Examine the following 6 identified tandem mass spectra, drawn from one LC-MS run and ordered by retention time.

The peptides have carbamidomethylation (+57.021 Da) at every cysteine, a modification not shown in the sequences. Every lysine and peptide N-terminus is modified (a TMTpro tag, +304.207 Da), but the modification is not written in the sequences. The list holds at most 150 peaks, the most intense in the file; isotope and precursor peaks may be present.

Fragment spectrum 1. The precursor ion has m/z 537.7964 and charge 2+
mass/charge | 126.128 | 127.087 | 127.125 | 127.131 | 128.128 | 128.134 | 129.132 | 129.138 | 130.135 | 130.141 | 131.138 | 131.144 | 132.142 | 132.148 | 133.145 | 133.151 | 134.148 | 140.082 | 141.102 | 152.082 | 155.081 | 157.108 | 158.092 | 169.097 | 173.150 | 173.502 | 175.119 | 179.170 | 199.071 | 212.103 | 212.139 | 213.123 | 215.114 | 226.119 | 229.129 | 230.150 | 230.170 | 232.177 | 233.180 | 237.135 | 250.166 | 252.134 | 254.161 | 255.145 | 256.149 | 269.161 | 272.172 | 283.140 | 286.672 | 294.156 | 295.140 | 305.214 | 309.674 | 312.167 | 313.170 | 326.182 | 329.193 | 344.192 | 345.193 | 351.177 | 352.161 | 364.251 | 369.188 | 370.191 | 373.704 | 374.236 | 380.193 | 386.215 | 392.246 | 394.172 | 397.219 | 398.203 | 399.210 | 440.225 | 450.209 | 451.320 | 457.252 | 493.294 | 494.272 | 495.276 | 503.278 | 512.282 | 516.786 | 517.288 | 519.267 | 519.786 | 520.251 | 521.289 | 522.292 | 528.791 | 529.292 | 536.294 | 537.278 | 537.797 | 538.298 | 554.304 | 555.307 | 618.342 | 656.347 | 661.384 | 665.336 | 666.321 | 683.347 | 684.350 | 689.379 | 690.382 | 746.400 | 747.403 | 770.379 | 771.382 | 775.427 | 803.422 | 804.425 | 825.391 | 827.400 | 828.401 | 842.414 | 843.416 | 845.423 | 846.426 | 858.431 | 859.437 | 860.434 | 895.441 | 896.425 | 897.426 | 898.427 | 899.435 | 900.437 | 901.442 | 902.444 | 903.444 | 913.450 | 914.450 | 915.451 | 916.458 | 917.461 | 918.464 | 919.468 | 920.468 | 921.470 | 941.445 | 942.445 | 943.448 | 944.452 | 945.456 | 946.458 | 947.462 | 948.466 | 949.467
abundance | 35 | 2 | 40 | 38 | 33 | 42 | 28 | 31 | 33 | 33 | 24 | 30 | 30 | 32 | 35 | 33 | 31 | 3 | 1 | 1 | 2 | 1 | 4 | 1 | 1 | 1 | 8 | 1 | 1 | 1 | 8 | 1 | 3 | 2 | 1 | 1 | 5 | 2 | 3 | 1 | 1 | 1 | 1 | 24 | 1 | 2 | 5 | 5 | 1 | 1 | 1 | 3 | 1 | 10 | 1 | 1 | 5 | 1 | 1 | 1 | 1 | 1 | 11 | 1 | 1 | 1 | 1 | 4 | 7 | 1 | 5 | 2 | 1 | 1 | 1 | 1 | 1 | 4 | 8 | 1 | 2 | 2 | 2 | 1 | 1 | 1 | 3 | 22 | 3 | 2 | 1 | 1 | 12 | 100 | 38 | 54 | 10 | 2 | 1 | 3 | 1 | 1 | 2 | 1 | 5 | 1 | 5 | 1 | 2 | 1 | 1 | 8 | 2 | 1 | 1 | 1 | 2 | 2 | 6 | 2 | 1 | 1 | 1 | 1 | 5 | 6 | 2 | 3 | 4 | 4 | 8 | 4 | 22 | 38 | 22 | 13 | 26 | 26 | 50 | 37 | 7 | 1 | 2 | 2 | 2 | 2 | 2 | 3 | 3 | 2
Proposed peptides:
- SEPANPR | 99%
Mods: only the fixed ones
Monoisotopic mass: 1073.5790 Da
Explained intensity: 67%
Protein: Transmembrane protein 200B (Tmem200b, A0A8I6AB26)
Assignments:
126.128 tag reporter
127.125 tag reporter
127.131 tag reporter
128.128 tag reporter
128.134 tag reporter
129.132 tag reporter
129.138 tag reporter
130.135 tag reporter
130.141 tag reporter
131.138 tag reporter
131.144 tag reporter
132.142 tag reporter
132.148 tag reporter
133.145 tag reporter
133.151 tag reporter
134.148 tag reporter
157.108 y1-18
158.092 y1-17
175.119 y1
229.129 y4^2
254.161 y2-18
255.145 y2-17
256.149 y2-17 isotope
272.172 y2
283.140 int(PAN)
305.214 intact tag
364.251 a1
369.188 y3-17
370.191 y3-17 isotope
380.193 int(PANP)
386.215 y3
392.246 b1
440.225 y4-17
457.252 y4
493.294 a2
503.278 b2-18
521.289 b2
522.292 b2 isotope
528.791 prec-18^2
529.292 prec-18^2 isotope
537.797 prec^2
538.298 prec^2 isotope
554.304 y5
555.307 y5 isotope
618.342 b3
661.384 a4
665.336 y6-18
666.321 y6-17
683.347 y6
684.350 y6 isotope
689.379 b4
690.382 b4 isotope
775.427 a5
803.422 b5
804.425 b5 isotope

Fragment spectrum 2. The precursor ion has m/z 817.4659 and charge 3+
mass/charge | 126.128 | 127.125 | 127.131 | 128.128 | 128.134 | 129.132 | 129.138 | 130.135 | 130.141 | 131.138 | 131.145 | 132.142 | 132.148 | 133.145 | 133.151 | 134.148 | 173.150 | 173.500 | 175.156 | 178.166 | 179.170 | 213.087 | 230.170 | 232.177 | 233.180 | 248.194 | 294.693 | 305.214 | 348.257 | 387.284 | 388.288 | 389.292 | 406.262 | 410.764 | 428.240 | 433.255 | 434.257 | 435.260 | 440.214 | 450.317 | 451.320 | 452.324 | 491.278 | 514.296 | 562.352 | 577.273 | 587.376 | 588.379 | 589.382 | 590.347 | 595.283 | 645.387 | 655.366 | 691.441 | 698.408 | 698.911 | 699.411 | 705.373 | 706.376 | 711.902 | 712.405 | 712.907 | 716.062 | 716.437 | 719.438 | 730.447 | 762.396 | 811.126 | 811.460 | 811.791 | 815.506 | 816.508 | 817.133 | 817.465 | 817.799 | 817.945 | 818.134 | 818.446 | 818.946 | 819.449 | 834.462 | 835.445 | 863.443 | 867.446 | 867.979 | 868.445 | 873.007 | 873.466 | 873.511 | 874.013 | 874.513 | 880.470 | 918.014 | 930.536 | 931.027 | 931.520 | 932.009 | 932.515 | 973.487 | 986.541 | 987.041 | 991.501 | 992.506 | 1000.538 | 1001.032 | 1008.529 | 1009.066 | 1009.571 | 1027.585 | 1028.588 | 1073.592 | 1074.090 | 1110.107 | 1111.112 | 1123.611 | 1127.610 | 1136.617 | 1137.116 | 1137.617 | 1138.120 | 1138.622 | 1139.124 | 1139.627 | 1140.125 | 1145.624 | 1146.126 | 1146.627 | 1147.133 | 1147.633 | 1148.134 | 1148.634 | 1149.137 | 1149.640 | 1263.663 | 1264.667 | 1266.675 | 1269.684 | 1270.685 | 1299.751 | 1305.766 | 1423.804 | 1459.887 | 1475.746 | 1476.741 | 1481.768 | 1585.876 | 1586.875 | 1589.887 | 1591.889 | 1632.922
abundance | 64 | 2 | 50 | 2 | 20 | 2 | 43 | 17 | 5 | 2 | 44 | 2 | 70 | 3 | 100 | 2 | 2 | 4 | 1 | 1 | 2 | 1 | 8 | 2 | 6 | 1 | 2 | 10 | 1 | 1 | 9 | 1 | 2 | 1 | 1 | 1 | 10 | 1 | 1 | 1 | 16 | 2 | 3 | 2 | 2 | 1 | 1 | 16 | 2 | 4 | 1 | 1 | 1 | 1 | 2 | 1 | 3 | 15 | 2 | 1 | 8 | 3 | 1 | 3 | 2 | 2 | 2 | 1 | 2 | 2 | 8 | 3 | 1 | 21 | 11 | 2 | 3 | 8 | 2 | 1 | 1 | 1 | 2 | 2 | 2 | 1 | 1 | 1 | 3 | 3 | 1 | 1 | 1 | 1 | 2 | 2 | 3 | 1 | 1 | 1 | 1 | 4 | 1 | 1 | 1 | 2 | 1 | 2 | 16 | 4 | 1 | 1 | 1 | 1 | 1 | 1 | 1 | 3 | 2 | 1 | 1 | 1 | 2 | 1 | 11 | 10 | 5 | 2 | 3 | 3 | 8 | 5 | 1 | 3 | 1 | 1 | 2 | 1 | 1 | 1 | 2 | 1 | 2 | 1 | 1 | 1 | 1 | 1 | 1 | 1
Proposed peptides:
- EGVDGTQKPDVQHK | 99%
Mods: only the fixed ones
Monoisotopic mass: 2449.3747 Da
Explained intensity: 80%
Protein: Alpha-1B-glycoprotein (A1bg, Q9EPH1)
Assignments:
126.128 tag reporter
127.125 tag reporter
127.131 tag reporter
128.128 tag reporter
128.134 tag reporter
129.132 tag reporter
129.138 tag reporter
130.135 tag reporter
130.141 tag reporter
131.138 tag reporter
131.145 tag reporter
132.142 tag reporter
132.148 tag reporter
133.145 tag reporter
133.151 tag reporter
134.148 tag reporter
213.087 int(PD)
294.693 y2^2
305.214 intact tag
406.262 a1
434.257 b1
435.260 b1 isotope
440.214 int(PDVQ)
451.320 y1
452.324 y1 isotope
491.278 b2
514.296 y6^2
562.352 a3
577.273 int(PDVQH)
588.379 y2
589.382 y2 isotope
590.347 b3
645.387 int(KPD)
699.411 y3-17
705.373 b4
706.376 b4 isotope
712.405 b8^2
712.907 b8^2 isotope
716.437 y3
719.438 int(GTQK)
730.447 y7^2
762.396 b5
811.460 prec-18^3
811.791 prec-18^3 isotope
815.506 y4
816.508 y4 isotope
817.465 prec^3
817.799 prec^3 isotope
818.134 prec^3 2nd isotope
835.445 a6
863.443 b6
867.979 b11^2
873.511 y10^2
874.013 y10^2 isotope
874.513 y10^2 2nd isotope
930.536 y5
931.027 y11^2
932.009 b12^2
932.515 b12^2 isotope
973.487 b7-18
991.501 b7
992.506 b7 isotope
1000.538 b13^2
1001.032 b13^2 isotope
1009.066 y13^2
1009.571 y13^2 isotope
1027.585 y6
1028.588 y6 isotope
1423.804 b8
1459.887 y7

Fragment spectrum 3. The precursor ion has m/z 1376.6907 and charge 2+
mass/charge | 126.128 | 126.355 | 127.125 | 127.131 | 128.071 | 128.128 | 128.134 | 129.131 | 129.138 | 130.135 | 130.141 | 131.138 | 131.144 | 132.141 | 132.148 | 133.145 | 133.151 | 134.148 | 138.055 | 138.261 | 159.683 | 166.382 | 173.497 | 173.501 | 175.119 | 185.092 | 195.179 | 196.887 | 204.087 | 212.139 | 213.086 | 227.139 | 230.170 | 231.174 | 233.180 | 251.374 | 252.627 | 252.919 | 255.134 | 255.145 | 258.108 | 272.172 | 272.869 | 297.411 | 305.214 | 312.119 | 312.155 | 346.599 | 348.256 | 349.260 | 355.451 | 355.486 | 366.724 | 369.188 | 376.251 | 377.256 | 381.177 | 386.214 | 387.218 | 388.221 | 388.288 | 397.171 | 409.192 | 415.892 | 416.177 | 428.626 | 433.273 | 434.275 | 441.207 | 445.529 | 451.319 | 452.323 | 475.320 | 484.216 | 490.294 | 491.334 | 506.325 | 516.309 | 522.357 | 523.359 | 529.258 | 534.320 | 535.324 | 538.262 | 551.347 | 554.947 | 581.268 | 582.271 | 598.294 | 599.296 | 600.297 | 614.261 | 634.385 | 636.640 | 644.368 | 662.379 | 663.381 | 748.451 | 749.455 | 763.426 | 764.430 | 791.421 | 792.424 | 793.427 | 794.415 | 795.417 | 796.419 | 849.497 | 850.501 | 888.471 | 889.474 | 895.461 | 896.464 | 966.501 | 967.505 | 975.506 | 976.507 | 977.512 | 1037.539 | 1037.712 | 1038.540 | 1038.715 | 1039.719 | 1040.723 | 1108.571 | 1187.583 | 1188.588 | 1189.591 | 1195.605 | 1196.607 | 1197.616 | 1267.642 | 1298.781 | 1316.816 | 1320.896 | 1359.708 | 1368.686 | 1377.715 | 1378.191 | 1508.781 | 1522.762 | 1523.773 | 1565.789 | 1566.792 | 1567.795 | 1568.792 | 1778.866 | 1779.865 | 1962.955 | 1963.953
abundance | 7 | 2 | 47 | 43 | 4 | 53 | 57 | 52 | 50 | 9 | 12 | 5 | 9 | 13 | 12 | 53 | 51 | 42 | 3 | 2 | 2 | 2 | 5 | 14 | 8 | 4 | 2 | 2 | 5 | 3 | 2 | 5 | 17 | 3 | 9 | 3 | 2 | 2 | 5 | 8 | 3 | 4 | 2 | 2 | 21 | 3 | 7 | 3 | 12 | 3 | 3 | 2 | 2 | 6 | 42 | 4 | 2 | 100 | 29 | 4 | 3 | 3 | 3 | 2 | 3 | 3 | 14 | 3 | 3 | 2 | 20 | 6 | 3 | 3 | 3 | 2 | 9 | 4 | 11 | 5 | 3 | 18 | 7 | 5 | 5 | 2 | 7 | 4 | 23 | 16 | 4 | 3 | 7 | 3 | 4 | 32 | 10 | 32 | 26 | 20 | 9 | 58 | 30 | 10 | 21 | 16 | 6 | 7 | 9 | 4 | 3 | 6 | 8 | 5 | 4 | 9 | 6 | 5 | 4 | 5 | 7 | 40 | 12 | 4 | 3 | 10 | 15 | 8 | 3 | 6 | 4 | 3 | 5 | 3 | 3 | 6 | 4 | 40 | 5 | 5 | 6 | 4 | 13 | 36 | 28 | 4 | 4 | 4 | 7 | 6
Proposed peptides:
- AGTQEPSPDPTTASAAATPVPDGGPR | 99%
Mods: only the fixed ones
Monoisotopic mass: 2751.3636 Da
Explained intensity: 70%
Assignments:
126.128 tag reporter
127.125 tag reporter
127.131 tag reporter
128.128 tag reporter
128.134 tag reporter
129.131 tag reporter
129.138 tag reporter
130.135 tag reporter
130.141 tag reporter
131.138 tag reporter
131.144 tag reporter
132.141 tag reporter
132.148 tag reporter
133.145 tag reporter
133.151 tag reporter
134.148 tag reporter
175.119 y1
185.092 int(PS)
213.086 int(PD)
255.145 y2-17
258.108 int(QE)
272.172 y2
305.214 intact tag
312.155 int(VPD)
348.256 a1
349.260 a1 isotope
369.188 y4-17
376.251 b1
377.256 b1 isotope
386.214 y4
387.218 y4 isotope
388.221 y4 2nd isotope
397.171 int(PSPD)
416.177 int(GTQE)
433.273 b2
434.275 b2 isotope
484.216 y5-17
506.325 a3
516.309 b3-18
529.258 int(PTTASA)
534.320 b3
535.324 b3 isotope
581.268 y6-17
582.271 y6-17 isotope
598.294 y6
599.296 y6 isotope
600.297 y6 2nd isotope
634.385 a4
644.368 b4-18
662.379 b4
663.381 b4 isotope
763.426 a5
764.430 a5 isotope
791.421 b5
792.424 b5 isotope
793.427 b5 2nd isotope
794.415 y8
795.417 y8 isotope
796.419 y8 2nd isotope
888.471 b6
889.474 b6 isotope
895.461 y9
966.501 y10
967.505 y10 isotope
975.506 b7
976.507 b7 isotope
977.512 b7 2nd isotope
1037.539 y11
1108.571 y12
1187.583 b9
1188.588 b9 isotope
1189.591 b9 2nd isotope
1195.605 y13
1565.789 y17

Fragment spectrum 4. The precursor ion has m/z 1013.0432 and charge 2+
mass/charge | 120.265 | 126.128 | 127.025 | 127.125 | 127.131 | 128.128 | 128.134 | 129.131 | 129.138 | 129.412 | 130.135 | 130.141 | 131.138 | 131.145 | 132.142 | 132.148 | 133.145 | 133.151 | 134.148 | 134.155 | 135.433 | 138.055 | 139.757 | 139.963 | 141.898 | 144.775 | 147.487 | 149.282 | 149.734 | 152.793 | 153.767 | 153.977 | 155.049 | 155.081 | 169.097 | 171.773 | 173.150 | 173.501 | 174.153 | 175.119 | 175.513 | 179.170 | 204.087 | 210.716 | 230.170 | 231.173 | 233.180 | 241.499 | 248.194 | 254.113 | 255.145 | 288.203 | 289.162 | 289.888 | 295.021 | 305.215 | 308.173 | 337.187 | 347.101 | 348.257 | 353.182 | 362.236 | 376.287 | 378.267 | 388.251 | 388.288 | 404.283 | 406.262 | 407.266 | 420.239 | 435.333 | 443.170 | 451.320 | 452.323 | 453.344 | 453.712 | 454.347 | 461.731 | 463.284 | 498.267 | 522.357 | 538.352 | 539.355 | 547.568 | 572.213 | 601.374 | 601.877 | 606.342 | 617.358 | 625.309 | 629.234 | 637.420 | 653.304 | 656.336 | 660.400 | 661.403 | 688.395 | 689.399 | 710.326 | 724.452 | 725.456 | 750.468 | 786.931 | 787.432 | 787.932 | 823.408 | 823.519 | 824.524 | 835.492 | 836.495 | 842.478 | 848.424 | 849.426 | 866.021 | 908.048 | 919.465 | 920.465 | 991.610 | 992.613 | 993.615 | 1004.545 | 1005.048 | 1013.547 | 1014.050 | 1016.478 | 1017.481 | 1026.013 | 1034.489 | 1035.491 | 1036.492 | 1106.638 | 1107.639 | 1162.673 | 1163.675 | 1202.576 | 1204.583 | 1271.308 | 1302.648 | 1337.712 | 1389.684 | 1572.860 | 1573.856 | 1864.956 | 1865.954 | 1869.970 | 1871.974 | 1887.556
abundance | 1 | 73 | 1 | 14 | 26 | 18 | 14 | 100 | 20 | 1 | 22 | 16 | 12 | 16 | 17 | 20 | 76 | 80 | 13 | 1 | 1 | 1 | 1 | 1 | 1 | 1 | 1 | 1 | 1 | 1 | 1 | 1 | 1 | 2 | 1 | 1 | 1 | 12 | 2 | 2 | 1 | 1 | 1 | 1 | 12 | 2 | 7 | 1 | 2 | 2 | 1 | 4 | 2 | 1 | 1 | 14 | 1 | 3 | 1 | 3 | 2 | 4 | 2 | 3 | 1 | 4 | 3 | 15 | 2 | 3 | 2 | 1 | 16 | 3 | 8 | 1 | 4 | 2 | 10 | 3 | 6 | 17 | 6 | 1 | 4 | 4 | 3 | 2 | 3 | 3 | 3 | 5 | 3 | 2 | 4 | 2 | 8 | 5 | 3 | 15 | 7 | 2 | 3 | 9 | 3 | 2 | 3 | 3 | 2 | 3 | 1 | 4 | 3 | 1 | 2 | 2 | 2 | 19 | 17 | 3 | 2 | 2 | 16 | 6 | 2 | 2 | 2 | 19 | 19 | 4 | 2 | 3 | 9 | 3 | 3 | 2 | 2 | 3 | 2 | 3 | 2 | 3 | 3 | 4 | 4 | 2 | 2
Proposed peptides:
- TGPGACADPAVSVSK | 90%
Mods: only the fixed ones
Monoisotopic mass: 2024.0858 Da
Explained intensity: 76%
Protein: Deoxyuridine 5'-triphosphate nucleotidohydrolase (Dut, P70583)
Assignments:
126.128 tag reporter
127.125 tag reporter
127.131 tag reporter
128.128 tag reporter
128.134 tag reporter
129.131 tag reporter
129.138 tag reporter
130.135 tag reporter
130.141 tag reporter
131.138 tag reporter
131.145 tag reporter
132.142 tag reporter
132.148 tag reporter
133.145 tag reporter
133.151 tag reporter
134.148 tag reporter
134.155 tag reporter
305.215 intact tag
347.101 int(CAD)
378.267 a1
406.262 b1
407.266 b1 isotope
451.320 y1
452.323 y1 isotope
463.284 b2
538.352 y2
539.355 y2 isotope
572.213 int(PGACAD)
617.358 b4
637.420 y3
660.400 a5
661.403 a5 isotope
688.395 b5
689.399 b5 isotope
724.452 y4
725.456 y4 isotope
823.519 y5
824.524 y5 isotope
848.424 b6
849.426 b6 isotope
919.465 b7
920.465 b7 isotope
991.610 y7
992.613 y7 isotope
993.615 y7 2nd isotope
1004.545 prec-17^2
1005.048 prec-17^2 isotope
1016.478 b8-18
1017.481 b8-18 isotope
1034.489 b8
1035.491 b8 isotope
1036.492 b8 2nd isotope
1106.638 y8
1107.639 y8 isotope
1202.576 b10
1337.712 y10

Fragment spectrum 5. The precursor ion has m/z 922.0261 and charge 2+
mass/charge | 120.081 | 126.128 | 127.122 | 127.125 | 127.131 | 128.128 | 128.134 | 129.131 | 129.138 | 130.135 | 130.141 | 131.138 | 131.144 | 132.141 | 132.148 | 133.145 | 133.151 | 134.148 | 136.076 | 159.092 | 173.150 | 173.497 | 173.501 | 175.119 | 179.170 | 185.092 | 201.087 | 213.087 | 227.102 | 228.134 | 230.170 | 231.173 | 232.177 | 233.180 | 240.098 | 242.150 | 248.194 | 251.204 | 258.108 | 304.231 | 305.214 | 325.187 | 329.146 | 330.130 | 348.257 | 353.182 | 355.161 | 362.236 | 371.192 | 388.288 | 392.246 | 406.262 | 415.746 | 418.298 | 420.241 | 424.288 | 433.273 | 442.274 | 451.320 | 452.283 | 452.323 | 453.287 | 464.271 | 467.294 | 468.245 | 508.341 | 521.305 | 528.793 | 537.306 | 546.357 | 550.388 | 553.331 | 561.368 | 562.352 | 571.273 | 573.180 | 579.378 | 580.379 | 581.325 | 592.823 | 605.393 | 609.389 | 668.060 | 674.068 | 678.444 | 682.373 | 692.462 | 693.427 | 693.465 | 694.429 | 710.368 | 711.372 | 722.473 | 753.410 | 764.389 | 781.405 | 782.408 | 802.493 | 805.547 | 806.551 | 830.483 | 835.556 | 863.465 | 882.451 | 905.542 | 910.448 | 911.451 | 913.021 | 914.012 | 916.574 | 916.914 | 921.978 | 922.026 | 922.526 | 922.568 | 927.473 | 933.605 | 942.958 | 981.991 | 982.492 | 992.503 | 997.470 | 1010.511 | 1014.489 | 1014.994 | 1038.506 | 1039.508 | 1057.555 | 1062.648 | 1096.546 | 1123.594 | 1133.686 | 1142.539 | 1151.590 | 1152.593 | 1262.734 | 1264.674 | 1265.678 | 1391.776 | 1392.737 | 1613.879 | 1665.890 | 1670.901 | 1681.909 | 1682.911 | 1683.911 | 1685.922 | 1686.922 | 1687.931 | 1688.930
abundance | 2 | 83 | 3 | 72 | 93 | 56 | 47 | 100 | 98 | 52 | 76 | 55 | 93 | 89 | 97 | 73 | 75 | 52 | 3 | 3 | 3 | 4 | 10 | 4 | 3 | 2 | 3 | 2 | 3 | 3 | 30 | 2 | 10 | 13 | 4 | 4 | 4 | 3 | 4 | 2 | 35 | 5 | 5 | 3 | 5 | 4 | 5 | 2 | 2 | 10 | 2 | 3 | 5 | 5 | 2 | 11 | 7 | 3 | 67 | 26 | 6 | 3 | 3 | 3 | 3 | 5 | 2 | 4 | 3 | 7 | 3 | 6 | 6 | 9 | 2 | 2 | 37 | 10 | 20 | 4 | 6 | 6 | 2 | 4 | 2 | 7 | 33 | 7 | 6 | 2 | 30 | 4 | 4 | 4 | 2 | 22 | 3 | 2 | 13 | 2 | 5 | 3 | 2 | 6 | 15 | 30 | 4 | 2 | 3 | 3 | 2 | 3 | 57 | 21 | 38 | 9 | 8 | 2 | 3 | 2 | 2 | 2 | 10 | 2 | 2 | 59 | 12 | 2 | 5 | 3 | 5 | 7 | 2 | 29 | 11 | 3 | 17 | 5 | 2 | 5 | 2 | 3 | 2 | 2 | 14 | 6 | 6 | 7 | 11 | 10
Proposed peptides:
- FEEAEQIIQK | 99%
Mods: only the fixed ones
Monoisotopic mass: 1842.0384 Da
Explained intensity: 82%
Protein: Solute carrier family 22 member 4 (Slc22a4, Q9R141)
Assignments:
120.081 immonium F
126.128 tag reporter
127.122 tag reporter
127.125 tag reporter
127.131 tag reporter
128.128 tag reporter
128.134 tag reporter
129.131 tag reporter
129.138 tag reporter
130.135 tag reporter
130.141 tag reporter
131.138 tag reporter
131.144 tag reporter
132.141 tag reporter
132.148 tag reporter
133.145 tag reporter
133.151 tag reporter
134.148 tag reporter
201.087 int(EA)
240.098 int(EQ-18)
242.150 int(QI)
258.108 int(EQ)
305.214 intact tag
329.146 int(AEQ)
330.130 int(EEA)
353.182 int(EQI-18)
371.192 int(EQI)
424.288 a1
451.320 y1
452.283 b1
452.323 y1 isotope
453.287 b1 isotope
553.331 a2
561.368 y2-18
562.352 y2-17
579.378 y2
580.379 y2 isotope
581.325 b2
682.373 a3
692.462 y3
693.465 y3 isotope
710.368 b3
711.372 b3 isotope
753.410 a4
781.405 b4
782.408 b4 isotope
805.547 y4
806.551 y4 isotope
882.451 a5
910.448 b5
911.451 b5 isotope
913.021 prec-18^2
916.574 y5-17
922.026 prec^2
922.526 prec^2 isotope
933.605 y5
1010.511 a6
1038.506 b6
1039.508 b6 isotope
1062.648 y6
1123.594 a7
1133.686 y7
1151.590 b7
1152.593 b7 isotope
1262.734 y8
1264.674 b8
1265.678 b8 isotope
1391.776 y9
1392.737 b9

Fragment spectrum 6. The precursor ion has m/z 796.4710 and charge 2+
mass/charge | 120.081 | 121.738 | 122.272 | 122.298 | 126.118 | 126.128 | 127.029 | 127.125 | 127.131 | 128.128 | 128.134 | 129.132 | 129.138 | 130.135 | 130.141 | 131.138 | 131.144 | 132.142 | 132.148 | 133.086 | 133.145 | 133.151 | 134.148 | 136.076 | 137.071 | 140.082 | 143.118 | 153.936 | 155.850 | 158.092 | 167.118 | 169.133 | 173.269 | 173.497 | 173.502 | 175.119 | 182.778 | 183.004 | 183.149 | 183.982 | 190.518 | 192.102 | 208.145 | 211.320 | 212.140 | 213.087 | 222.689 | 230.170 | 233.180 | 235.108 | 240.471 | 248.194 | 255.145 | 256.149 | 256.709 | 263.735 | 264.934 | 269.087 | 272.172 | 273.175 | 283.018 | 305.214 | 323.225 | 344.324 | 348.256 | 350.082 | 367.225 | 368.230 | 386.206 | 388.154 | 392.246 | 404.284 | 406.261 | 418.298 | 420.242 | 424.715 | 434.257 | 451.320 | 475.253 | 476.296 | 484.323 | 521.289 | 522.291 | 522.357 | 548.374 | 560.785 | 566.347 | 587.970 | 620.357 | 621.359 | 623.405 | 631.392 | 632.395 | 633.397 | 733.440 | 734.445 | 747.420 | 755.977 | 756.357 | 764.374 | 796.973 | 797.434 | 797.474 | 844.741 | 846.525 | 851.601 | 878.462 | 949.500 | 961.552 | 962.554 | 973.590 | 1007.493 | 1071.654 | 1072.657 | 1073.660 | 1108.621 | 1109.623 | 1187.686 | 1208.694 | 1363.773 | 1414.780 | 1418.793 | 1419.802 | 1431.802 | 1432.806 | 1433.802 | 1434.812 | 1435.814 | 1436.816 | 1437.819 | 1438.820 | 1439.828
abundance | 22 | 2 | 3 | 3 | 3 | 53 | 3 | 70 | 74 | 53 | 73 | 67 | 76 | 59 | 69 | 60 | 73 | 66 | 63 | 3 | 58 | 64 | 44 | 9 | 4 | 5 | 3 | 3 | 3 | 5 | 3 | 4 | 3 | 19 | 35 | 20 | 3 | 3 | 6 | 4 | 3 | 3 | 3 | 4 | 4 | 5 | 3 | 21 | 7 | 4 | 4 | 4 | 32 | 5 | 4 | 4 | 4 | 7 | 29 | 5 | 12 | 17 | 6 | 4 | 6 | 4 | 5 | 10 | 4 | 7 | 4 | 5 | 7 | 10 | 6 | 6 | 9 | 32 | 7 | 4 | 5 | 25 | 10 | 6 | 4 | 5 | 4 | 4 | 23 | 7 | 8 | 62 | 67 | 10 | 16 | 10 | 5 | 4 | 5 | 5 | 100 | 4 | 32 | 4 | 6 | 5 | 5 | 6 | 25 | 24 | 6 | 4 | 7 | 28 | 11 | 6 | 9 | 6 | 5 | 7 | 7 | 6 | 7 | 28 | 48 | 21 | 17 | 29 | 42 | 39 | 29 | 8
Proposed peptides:
- TDVILDFVLPR | 99%
Mods: only the fixed ones
Monoisotopic mass: 1590.9306 Da
Explained intensity: 60%
Assignments:
120.081 immonium F
126.118 tag reporter
126.128 tag reporter
127.125 tag reporter
127.131 tag reporter
128.128 tag reporter
128.134 tag reporter
129.132 tag reporter
129.138 tag reporter
130.135 tag reporter
130.141 tag reporter
131.138 tag reporter
131.144 tag reporter
132.142 tag reporter
132.148 tag reporter
133.145 tag reporter
133.151 tag reporter
134.148 tag reporter
158.092 y1-17
175.119 y1
255.145 y2-17
256.149 y2-17 isotope
272.172 y2
273.175 y2 isotope
305.214 intact tag
368.230 y3-17
406.261 b1
475.253 int(LDFV)
484.323 y4
521.289 b2
522.291 b2 isotope
620.357 b3
621.359 b3 isotope
631.392 y5
733.440 b4
734.445 b4 isotope
846.525 b5
961.552 b6
962.554 b6 isotope
1071.654 y9
1108.621 b7
1109.623 b7 isotope

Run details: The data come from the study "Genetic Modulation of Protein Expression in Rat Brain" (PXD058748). Origin (species): Rattus norvegicus. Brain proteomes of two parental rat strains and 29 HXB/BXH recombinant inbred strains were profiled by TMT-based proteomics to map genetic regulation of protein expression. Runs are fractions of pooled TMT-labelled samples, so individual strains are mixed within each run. Sample conditions: material: whole brain. Digestion: trypsin. MS instrument: Orbitrap Fusion | fragmentation: HCD.